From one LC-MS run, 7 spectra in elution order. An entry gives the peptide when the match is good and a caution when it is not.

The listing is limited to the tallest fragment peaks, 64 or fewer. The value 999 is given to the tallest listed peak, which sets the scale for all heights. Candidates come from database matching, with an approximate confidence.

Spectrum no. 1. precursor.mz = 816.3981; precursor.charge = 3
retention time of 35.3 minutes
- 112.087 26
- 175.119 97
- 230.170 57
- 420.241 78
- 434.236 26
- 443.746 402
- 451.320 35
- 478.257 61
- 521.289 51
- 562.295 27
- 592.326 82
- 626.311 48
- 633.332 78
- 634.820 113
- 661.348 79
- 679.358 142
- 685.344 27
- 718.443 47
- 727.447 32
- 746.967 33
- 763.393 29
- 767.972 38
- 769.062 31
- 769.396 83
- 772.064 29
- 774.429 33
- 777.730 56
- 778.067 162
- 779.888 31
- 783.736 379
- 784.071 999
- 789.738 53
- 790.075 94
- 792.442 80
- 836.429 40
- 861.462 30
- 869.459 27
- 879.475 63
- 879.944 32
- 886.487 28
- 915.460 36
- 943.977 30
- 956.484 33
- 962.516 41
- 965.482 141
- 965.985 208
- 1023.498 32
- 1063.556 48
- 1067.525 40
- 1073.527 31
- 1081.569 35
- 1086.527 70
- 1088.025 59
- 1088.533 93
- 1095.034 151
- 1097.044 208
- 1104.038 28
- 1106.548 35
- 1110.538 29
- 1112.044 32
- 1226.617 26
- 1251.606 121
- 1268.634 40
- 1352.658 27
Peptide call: (tmtpro)-DTASLSTTPSES(ph)PRAQATSR
ID confidence: 95%
Modifications: a TMTpro tag on the N-terminus and phosphorylation on S12
Precursor error: +2.6 ppm
Share of listed intensity explained: 63%
Cleavages seen: 12 of 19
Source protein: Gephyrin (GPHN, Q9NQX3)
Taxon: Homo sapiens
What each peak is: [(175.119, "y1"), (434.236, "y4"), (562.295, "y5"), (633.332, "y6"), (886.487, "y8"), (443.746, "y8++"), (420.241, "b1"), (521.289, "b2"), (592.326, "b3"), (679.358, "b4"), (792.442, "b5"), (879.475, "b6"), (1081.569, "b8"), (869.459, "y8-NH3"), (478.257, "y9-H3PO4++"), (1268.634, "y12-H3PO4"), (634.820, "y12-H3PO4++"), (685.344, "y13-H3PO4++"), (965.482, "y19-H3PO4++"), (661.348, "b4-H2O"), (774.429, "b5-H2O"), (861.462, "b6-H2O"), (962.516, "b7-H2O"), (1063.556, "b8-H2O"), (783.736, "precursor-H3PO4+++"), (112.087, "imm. R-NH3"), (784.071, "precursor-H3PO4+++ isotope"), (965.985, "y19-H3PO4++ isotope")]

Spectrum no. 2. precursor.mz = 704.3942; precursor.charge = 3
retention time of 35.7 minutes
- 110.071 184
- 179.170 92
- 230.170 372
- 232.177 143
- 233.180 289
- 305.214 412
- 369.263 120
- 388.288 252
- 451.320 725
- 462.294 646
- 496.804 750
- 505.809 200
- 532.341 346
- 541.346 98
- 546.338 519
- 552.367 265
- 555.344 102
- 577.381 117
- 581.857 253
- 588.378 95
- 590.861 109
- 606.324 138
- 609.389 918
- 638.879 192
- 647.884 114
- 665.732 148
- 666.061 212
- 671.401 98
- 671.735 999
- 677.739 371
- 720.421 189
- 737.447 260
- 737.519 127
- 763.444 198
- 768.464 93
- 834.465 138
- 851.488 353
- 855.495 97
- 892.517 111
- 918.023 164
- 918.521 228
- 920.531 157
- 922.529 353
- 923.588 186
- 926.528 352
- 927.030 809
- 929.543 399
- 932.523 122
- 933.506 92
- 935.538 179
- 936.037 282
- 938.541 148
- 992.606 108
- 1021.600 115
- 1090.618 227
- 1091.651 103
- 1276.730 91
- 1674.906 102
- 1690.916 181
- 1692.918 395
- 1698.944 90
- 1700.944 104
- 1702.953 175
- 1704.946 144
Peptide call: (tmtpro)-K(tmtpro)ADS(ph)VANQGTK(tmtpro)
ID confidence: 99%
Modifications: a TMTpro tag on the N-terminus, a TMTpro tag on K1, phosphorylation on S4 and a TMTpro tag on K11
Precursor error: +0.1 ppm
Share of listed intensity explained: 49%
Cleavages seen: 9 of 10
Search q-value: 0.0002
Source protein: Ribosome-binding protein 1 (RRBP1, Q9P2E9)
Taxon: Homo sapiens
What each peak is: [(451.320, "y1"), (552.367, "y2"), (609.389, "y3"), (737.447, "y4"), (851.488, "y5"), (922.529, "y6"), (1021.600, "y7"), (737.519, "b1"), (369.263, "b1++"), (923.588, "b3"), (462.294, "b3++"), (720.421, "y4-NH3"), (834.465, "y5-NH3"), (1090.618, "y8-H3PO4"), (992.606, "b4-H3PO4"), (496.804, "b4-H3PO4++"), (546.338, "b5-H3PO4++"), (581.857, "b6-H3PO4++"), (638.879, "b7-H3PO4++"), (671.735, "precursor-H3PO4+++"), (305.214, "whole tag")]

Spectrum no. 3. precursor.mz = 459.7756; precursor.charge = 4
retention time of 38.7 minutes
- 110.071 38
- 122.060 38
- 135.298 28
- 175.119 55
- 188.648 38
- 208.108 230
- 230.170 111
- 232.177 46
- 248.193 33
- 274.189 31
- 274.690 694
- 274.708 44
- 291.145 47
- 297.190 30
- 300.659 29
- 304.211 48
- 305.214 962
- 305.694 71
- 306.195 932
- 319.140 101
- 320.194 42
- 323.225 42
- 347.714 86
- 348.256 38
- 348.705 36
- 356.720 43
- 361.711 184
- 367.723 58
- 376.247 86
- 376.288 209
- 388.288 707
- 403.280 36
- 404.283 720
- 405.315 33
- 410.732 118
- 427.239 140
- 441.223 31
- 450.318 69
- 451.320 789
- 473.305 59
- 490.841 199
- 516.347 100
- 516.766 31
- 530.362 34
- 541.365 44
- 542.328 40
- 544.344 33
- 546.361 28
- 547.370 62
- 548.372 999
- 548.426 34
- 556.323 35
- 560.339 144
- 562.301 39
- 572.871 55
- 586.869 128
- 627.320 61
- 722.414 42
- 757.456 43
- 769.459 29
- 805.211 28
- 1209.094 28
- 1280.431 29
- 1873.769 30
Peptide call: (tmtpro)-VSS(ph)PTK(tmtpro)PK(tmtpro)
ID confidence: 65%
Alternative assignments: (tmtpro)-VS(ph)SPTK(tmtpro)PK(tmtpro) (30%)
Source protein: General transcription factor 3C polypeptide 2 (GTF3C2, Q8WUA4)
Taxon: Homo sapiens
What each peak is (top candidate): [(451.320, "y1"), (548.372, "y2"), (274.690, "y2++"), (490.841, "y3++"), (541.365, "y4++"), (404.283, "b1"), (530.362, "y2-H2O"), (473.305, "b2-H2O"), (560.339, "b3-H3PO4"), (376.288, "a1"), (305.214, "whole tag")]

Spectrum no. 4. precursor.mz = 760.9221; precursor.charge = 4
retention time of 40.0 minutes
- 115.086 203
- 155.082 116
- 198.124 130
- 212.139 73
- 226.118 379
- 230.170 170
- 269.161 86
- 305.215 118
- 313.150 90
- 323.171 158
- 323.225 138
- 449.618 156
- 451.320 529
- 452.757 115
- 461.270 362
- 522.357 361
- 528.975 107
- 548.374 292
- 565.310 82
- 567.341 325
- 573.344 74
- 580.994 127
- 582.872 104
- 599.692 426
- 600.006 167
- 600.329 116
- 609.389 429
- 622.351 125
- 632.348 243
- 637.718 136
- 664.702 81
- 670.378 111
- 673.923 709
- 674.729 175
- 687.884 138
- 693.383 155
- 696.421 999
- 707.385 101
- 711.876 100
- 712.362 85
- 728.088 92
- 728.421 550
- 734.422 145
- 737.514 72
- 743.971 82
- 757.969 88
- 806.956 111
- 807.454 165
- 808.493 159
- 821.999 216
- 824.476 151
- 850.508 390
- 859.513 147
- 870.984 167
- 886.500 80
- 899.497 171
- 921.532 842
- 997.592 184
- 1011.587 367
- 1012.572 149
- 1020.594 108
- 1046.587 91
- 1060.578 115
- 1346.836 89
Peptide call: (tmtpro)-K(tmtpro)SPSRLS(ph)PAQGPPQPQSSAK(tmtpro)
ID confidence: 90%
Alternative assignments: (tmtpro)-K(tmtpro)S(ph)PSRLSPAQGPPQPQSSAK(tmtpro) (5%)
Modifications: a TMTpro tag on the N-terminus, a TMTpro tag on K1, phosphorylation on S7 and a TMTpro tag on K20
Precursor error: -3.1 ppm
Share of listed intensity explained: 64%
Cleavages seen: 13 of 19
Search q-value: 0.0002
Source protein: WD repeat-containing protein 91 (WDR91, A4D1P6)
Taxon: Homo sapiens
What each peak is (top candidate): [(451.320, "y1"), (522.357, "y2"), (609.389, "y3"), (696.421, "y4"), (824.476, "y5"), (921.532, "y6"), (461.270, "y6++"), (622.351, "y9++"), (737.514, "b1"), (582.872, "b5++"), (806.956, "b9++"), (870.984, "b10++"), (580.994, "b10+++"), (899.497, "b11++"), (600.006, "b11+++"), (632.348, "b12+++"), (664.702, "b13+++"), (1060.578, "b14++"), (707.385, "b14+++"), (807.454, "y5-NH3"), (452.757, "y6-NH3++"), (565.310, "y8-NH3++"), (1346.836, "b7-H3PO4"), (673.923, "b7-H3PO4++"), (757.969, "b9-H3PO4++"), (821.999, "b10-H3PO4++"), (850.508, "b11-H3PO4++"), (1011.587, "b14-H3PO4++"), (155.082, "GP internal"), (198.124, "PQ-CO internal"), (226.118, "PQ internal"), (313.150, "PQS internal"), (323.171, "PPQ internal"), (305.215, "whole tag")]

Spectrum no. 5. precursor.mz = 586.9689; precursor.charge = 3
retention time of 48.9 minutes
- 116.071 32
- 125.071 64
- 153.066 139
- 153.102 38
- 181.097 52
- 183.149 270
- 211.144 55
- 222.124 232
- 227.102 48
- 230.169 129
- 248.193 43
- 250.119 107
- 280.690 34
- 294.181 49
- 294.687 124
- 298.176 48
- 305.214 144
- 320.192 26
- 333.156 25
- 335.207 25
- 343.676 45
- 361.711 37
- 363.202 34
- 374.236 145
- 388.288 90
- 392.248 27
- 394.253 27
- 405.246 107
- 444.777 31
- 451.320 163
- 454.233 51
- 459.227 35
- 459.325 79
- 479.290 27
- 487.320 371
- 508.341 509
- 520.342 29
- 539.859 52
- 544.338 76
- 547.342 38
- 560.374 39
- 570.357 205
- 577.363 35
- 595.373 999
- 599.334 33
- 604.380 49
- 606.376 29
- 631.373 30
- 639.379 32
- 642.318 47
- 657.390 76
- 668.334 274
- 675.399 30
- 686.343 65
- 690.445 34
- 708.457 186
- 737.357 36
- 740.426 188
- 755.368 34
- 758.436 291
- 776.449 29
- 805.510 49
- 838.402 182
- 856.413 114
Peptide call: (tmtpro)-S(ph)ITST(ph)PLSGK(tmtpro)
ID confidence: 98%
Modifications: a TMTpro tag on the N-terminus, phosphorylation on S1, phosphorylation on T5 and a TMTpro tag on K10
Precursor error: -0.8 ppm
Share of listed intensity explained: 51%
Cleavages seen: 6 of 9
Source protein: Ankycorbin (RAI14, Q9P0K7)
Taxon: Homo sapiens
What each peak is: [(451.320, "y1"), (508.341, "y2"), (595.373, "y3"), (708.457, "y4"), (805.510, "y5"), (686.343, "b3"), (577.363, "y3-H2O"), (690.445, "y4-H2O"), (394.253, "y5-H2O++"), (444.777, "y6-H3PO4++"), (487.320, "b2-H3PO4"), (668.334, "b3-H2O"), (675.399, "b4-H3PO4"), (755.368, "b4-H2O"), (856.413, "b5-H3PO4"), (183.149, "PL-CO internal"), (211.144, "PL internal"), (298.176, "PLS internal"), (305.214, "whole tag")]

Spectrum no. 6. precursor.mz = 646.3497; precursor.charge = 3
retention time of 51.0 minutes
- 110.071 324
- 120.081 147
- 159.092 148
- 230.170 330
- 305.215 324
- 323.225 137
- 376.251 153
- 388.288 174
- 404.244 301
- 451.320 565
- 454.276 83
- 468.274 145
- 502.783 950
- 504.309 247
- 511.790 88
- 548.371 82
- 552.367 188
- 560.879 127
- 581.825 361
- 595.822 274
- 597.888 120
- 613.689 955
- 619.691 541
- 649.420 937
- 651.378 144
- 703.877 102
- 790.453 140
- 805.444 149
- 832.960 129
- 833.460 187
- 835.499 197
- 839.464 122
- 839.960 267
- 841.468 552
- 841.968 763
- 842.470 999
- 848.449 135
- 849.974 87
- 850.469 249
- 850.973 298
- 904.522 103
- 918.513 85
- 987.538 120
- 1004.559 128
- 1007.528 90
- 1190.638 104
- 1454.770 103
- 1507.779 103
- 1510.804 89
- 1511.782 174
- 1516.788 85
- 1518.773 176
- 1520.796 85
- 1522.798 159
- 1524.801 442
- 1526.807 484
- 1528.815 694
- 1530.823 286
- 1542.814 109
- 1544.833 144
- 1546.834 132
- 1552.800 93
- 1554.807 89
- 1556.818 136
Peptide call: (tmtpro)-AQFRQS(ph)WPTK(tmtpro)
ID confidence: 99%
Modifications: a TMTpro tag on the N-terminus, phosphorylation on S6 and a TMTpro tag on K10
Precursor error: +2.9 ppm
Share of listed intensity explained: 38%
Cleavages seen: 9 of 9
Source protein: SNF-related serine/threonine-protein kinase (SNRK, Q9NRH2)
Taxon: Homo sapiens
What each peak is: [(451.320, "y1"), (552.367, "y2"), (649.420, "y3"), (835.499, "y4"), (376.251, "b1"), (504.309, "b2"), (651.378, "b3"), (404.244, "b4++"), (468.274, "b5++"), (904.522, "y5-H3PO4"), (790.453, "b4-NH3"), (918.513, "b5-NH3"), (1004.559, "b6-H3PO4"), (502.783, "b6-H3PO4++"), (1190.638, "b7-H3PO4"), (595.822, "b7-H3PO4++"), (613.689, "precursor-H3PO4+++"), (120.081, "imm. F"), (159.092, "imm. W"), (305.215, "whole tag")]

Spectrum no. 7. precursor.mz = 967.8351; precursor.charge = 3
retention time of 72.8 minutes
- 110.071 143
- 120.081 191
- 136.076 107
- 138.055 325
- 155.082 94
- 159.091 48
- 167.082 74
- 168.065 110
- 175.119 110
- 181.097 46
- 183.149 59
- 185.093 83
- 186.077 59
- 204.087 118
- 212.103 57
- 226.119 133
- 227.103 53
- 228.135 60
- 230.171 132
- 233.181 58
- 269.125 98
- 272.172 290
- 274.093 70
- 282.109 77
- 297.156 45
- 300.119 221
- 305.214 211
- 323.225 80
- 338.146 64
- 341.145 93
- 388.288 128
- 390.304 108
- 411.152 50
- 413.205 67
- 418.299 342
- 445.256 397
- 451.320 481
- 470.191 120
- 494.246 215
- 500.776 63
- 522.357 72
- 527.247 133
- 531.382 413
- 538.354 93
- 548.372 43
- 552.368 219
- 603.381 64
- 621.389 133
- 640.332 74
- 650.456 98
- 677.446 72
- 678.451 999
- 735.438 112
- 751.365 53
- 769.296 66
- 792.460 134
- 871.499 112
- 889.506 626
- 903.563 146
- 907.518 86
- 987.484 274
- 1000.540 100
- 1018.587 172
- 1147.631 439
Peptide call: (tmtpro)-IIFPQDEPSDLNLQPGNS(ph)TK(tmtpro)
ID confidence: 98%
Modifications: a TMTpro tag on the N-terminus, phosphorylation on S18 and a TMTpro tag on K20
Precursor error: +0.6 ppm
Share of listed intensity explained: 71%
Cleavages seen: 9 of 19
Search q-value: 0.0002
Source protein: Transient receptor potential cation channel subfamily M member 7 (TRPM7, Q96QT4)
Taxon: Homo sapiens
What each peak is: [(451.320, "y1"), (552.368, "y2"), (987.484, "y6"), (494.246, "y6++"), (418.299, "b1"), (531.382, "b2"), (678.451, "b3"), (903.563, "b5"), (1018.587, "b6"), (1147.631, "b7"), (621.389, "y3-H3PO4"), (735.438, "y4-H3PO4"), (792.460, "y5-H3PO4"), (889.506, "y6-H3PO4"), (445.256, "y6-H3PO4++"), (390.304, "a1"), (650.456, "a3"), (155.082, "PG internal"), (167.082, "PS-H2O internal"), (185.093, "PS internal"), (226.119, "PQ internal"), (227.103, "EP internal"), (228.135, "LN internal"), (269.125, "PGN internal"), (282.109, "PSD-H2O internal"), (300.119, "PSD internal"), (341.145, "PQD internal"), (413.205, "PSDL internal"), (470.191, "PQDE internal"), (527.247, "PSDLN internal"), (640.332, "PSDLNL internal"), (120.081, "imm. F"), (305.214, "whole tag")]

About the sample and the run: Source organism: Homo sapiens. enzyme=trypsin. Recorded with HCD fragmentation (instrument: Orbitrap Exploris 480).